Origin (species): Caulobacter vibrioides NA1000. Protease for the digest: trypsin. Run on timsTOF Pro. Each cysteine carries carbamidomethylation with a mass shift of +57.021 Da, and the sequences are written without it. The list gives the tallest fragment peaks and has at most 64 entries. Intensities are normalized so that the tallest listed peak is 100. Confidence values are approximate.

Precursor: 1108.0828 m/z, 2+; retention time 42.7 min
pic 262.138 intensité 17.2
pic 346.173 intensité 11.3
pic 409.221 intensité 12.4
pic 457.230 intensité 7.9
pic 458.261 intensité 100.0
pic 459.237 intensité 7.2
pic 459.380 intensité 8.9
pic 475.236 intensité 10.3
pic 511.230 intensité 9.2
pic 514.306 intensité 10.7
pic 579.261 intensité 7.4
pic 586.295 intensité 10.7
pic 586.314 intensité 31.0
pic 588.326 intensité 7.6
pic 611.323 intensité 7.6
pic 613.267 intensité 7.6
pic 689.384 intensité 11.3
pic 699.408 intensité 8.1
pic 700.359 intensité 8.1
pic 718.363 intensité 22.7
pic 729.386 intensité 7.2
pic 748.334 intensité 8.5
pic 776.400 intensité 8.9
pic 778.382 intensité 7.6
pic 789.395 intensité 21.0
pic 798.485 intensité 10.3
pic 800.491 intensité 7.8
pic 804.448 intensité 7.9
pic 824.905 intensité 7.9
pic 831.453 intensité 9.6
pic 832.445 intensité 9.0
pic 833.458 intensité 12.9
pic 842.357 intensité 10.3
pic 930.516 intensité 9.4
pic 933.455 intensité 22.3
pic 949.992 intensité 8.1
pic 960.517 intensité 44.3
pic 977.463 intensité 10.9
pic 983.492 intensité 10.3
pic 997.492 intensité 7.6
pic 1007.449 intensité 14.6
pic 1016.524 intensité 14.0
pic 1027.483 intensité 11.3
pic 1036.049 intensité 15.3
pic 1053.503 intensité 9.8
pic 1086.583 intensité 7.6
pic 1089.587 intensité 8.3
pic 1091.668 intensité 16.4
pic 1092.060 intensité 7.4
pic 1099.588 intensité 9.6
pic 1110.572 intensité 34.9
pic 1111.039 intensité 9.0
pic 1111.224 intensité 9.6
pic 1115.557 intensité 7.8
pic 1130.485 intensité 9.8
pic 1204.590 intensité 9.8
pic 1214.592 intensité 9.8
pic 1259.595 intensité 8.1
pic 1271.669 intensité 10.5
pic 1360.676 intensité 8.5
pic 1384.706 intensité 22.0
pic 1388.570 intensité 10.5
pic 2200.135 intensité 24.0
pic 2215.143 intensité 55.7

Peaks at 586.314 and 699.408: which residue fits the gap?
Gap of 113.094 observed, consistent with residue mass 113.084 for leucine or isoleucine (L/I).

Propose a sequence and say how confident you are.
TLVCLMLANNETGVIQPVDK [firm]

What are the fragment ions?
262.138 = y2, 458.261 = y4, 586.314 = y5, 699.408 = y6, 700.359 = b6-H2O, 718.363 = b6, 798.485 = y7, 831.453 = b7, 1016.524 = b9, 1259.595 = b11, 1360.676 = b12, 1384.706 = y13, 2215.143 = precursor